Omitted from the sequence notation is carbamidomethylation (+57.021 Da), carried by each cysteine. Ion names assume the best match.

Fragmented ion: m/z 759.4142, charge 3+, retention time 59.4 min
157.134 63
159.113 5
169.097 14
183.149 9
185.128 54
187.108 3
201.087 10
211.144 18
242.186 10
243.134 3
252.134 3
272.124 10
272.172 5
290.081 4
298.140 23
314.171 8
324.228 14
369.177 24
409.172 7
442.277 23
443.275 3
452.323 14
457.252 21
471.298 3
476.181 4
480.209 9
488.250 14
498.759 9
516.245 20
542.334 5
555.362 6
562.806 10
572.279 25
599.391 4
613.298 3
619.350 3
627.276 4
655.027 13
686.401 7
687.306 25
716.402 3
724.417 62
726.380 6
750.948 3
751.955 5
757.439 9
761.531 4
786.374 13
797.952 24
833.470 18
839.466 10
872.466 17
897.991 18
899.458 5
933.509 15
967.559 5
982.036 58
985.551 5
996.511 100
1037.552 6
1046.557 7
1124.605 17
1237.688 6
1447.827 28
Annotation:
y2 +PR: 272.172
y4 +AN: 457.252
y5 +D: 572.279
y6 +N[Deamidated]: 687.306
y7 +V: 786.374
y8 +L: 899.458
y9 +P: 996.511
y9^2+: 498.759
y10 +K: 1124.605
y10^2+: 562.806
y11 +L: 1237.688
y11^2+: 619.350
y13 +PL: 1447.827
y13^2+: 724.417
y14^2+ +F: 797.952
y15^2+ +A: 833.470
y16^2+ +E: 897.991
y17^2+ +A: 933.509
y18^2+ +P: 982.036
y18^3+: 655.027
y19^2+ +E: 1046.557
b2 +AL: 185.128
b3 +E: 314.171
y19-18^2+: 1037.552
a2: 157.134
int(PA): 169.097
int(PL-28): 183.149
int(AE): 201.087
int(PL): 211.144
int(LK): 242.186
int(LE): 243.134
int(AEA): 272.124
int(EPA): 298.140
int(PLL): 324.228
int(PAEA): 369.177
int(PLLK): 452.323
int(FPLL): 471.298
int(PAEAF): 516.245
int(PAEAFP): 613.298
Hits:
1) ALEPAEAFPLLKPLVN[Deamidated]DANPR (99%)
PTMs: deamidation on N16; Formula: C104H166N26O31; Calculated mass: 2275.2212 Da; Precursor mass error: -0.2 ppm; Intensity explained: 82%; Bond coverage: 16 of 20; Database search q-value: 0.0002; Residues whose order the peaks leave open: A1-L2, P9-L10, A18-N19, P20-R21

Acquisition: Sample origin: Synechocystis sp. PCC 6803 substr. GT-I. Conditions of this sample: strain: PCC 6803 substrain GT-I; material: cells; medium: BG-11; setting: turbidostat photobioreactor, artificial day-night light regime, 7% CO2. Proteolysis: trypsin. MS instrument: Q Exactive HF | fragmentation: HCD.